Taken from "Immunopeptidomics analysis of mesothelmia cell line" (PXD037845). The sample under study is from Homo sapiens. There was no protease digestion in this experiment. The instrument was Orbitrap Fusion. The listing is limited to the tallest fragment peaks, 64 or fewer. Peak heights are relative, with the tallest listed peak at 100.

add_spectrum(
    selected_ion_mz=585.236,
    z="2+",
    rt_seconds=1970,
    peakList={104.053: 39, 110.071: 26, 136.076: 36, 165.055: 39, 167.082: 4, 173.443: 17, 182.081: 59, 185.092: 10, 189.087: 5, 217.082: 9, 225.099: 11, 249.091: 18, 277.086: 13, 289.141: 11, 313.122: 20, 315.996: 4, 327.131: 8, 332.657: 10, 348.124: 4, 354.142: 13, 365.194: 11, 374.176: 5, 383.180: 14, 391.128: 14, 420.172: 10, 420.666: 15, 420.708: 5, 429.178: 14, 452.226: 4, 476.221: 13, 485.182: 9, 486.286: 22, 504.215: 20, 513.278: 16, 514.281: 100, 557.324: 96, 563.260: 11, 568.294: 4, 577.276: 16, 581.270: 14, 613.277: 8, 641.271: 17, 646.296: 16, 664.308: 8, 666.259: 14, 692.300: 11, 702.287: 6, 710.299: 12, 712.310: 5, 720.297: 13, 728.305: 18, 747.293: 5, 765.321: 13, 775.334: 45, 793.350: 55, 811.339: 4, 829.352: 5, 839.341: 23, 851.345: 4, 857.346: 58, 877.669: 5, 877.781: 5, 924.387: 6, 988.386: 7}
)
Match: M(+15.99)ENIHSEMY [99%]
Bond coverage: 7 of 8 | From protein: Ribonucleoside-diphosphate reductase subunit M2 (RRM2, P31350) | Location: 168-176 | Stretches of unproven order: M1-E2
Peak labels: 182.081 [y1]; 857.346 [b7]; 793.350 [b7-CH4SO]; 104.053 [imm(M)]; 136.076 [imm(Y)]; 110.071 [imm(H)]; 839.341 [b7-H2O]; 313.122 [y2]; 504.215 [b4]; 249.091 [a2]; 728.305 [b6]; 641.271 [b5]; 577.276 [b5-CH4SO]; 420.666 [b7-NH3 2+]; 666.259 [y5]; 391.128 [b3]; 429.178 [b7 2+]; 476.221 [a4]; 277.086 [b2]; 354.142 [internal HSE]; 710.299 [b6-H2O]; 365.194 [internal NIH]; 420.172 [b7-H2O 2+]; 485.182 [internal HSEM]; 327.131 [b3-CH4SO]; 613.277 [a5]; 664.308 [b6-CH4SO]; 988.386 [b8]; 924.387 [b8-CH4SO]; 829.352 [a7]; 452.226 [internal NIHS]; 348.124 [internal SEM]